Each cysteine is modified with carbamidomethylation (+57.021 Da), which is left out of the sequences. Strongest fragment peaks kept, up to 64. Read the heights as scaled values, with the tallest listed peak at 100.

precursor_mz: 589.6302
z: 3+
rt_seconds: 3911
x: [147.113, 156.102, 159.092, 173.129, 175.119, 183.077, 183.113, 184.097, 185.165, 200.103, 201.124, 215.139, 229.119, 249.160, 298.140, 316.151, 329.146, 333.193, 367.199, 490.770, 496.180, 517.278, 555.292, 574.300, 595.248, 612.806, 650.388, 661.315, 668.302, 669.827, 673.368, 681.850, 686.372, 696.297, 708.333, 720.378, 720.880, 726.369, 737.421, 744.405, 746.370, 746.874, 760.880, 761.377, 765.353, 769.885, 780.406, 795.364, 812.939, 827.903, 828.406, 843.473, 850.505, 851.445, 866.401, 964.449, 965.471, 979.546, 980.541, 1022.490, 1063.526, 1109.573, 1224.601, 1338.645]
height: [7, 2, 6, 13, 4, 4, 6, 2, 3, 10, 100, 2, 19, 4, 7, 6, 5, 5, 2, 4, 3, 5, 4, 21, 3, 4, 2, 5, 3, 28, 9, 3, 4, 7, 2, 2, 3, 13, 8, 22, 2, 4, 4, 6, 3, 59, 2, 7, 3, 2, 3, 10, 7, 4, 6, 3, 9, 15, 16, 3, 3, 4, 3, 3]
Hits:
1) DLSINDEHVAVGPSWK [confident, 99%]
Mass error: +3.0 ppm
Cleavages seen: 13 of 15
Observed mass: 1765.869 Da
Stretches of unproven order: D1-L2, P13-S14
Explained peaks:
- y1, 147.11
- imm(W), 159.09
- a2, 201.12
- b2, 229.12
- b3-H2O, 298.14
- b3, 316.15
- y2, 333.19
- y9²⁺, 490.77
- int. NDEH, 496.18
- y4, 517.28
- y10²⁺, 555.29
- y5, 574.30
- y11²⁺, 612.81
- y12-NH3²⁺, 661.32
- y12²⁺, 669.83
- y6, 673.37
- y13²⁺, 726.37
- y7, 744.41
- y14-H2O²⁺, 760.88
- y14-NH3²⁺, 761.38
- y14²⁺, 769.89
- y8, 843.47
- y9, 980.54
- y10, 1109.57
- y11, 1224.60
- y12, 1338.65
Likely co-fragmented peptide: AQELSGLLGYK, 2+, precursor 589.83. Ions: b2 200.10, b3 329.15, y3 367.20, y6 650.39, y7 737.42, y8 850.51, y9 979.55

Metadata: Sample source (organism): Cricetulus griseus. Sample details: strain: CHO-K1GS (non-antibody producing); material: cell pellet; medium: CD FortiCHO with 4 mM L-glutamine; treatment: cycloheximide before harvest; dose: 100 µg/ml for 5 min; time: 96 h (exponential phase). Cleavage enzyme: trypsin. Mass spectrometer: Orbitrap Eclipse. Fragmentation method: HCD.